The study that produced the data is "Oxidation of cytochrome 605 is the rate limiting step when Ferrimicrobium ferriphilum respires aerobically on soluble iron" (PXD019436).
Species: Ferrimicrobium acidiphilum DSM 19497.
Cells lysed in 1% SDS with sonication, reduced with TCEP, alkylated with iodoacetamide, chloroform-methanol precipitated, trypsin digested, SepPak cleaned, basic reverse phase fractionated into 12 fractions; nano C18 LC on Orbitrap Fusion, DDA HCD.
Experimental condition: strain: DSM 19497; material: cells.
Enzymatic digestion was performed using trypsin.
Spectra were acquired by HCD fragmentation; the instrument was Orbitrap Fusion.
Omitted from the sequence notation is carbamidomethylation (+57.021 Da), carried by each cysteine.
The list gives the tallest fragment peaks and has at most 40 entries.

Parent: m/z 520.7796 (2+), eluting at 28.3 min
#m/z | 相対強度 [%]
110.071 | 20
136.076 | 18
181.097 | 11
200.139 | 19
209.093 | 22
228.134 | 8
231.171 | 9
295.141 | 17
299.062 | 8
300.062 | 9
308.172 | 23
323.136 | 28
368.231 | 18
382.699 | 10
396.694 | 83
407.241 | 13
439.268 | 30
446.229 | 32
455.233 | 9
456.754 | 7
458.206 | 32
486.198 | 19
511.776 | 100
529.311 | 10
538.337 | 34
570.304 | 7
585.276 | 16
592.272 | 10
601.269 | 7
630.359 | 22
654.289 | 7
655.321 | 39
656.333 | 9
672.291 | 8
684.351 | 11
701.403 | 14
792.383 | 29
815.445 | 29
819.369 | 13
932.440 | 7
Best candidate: QPGGYVAHVL - 99%
Elemental formula: C48H73N13O13
Calculated monoisotopic mass: 1039.5451 Da
Error: -0.4 ppm
Explained intensity: 70%
Measured neutral mass: 1039.545 Da
Order not shown by the fragments: none
What each peak is: 110.071 (imm. H); 136.076 (imm. Y); 209.093 (b2-NH3); 231.171 (y2); 308.172 (internal VAH); 323.136 (b4-NH3); 368.231 (y3); 396.694 (b8-H2O++); 407.241 (internal VAHV); 439.268 (y4); 446.229 (b9-H2O++); 455.233 (b9++); 456.754 (y9++); 486.198 (b5-NH3); 511.776 (p-H2O++); 538.337 (y5); 655.321 (b7-H2O); 701.403 (y6); 792.383 (b8-H2O); 815.445 (y8)